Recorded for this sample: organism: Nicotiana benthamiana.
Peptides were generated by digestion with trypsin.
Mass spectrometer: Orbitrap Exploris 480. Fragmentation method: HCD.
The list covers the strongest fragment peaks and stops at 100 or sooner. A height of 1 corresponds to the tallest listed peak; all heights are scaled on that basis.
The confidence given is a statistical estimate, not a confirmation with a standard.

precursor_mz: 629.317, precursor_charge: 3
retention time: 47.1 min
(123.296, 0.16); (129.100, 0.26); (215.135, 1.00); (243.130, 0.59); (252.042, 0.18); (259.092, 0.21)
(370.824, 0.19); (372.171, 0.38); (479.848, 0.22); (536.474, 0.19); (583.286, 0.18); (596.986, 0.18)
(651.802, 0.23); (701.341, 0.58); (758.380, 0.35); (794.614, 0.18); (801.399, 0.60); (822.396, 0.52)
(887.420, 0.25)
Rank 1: IEEIVEDEKPKDENAK (90%)
Calculated mass: 1884.9317 Da; Share of listed intensity explained: 65%; Bonds covered: 5 of 15; Order not fixed by the main ion series: I1-E2, E6-K9, P10-K16
Peaks accounted for: 129.100 y1-H2O, 215.135 a2, 243.130 b2, 372.171 b3, 651.802 y11²⁺, 701.341 y12²⁺, 801.399 y7, 822.396 y14²⁺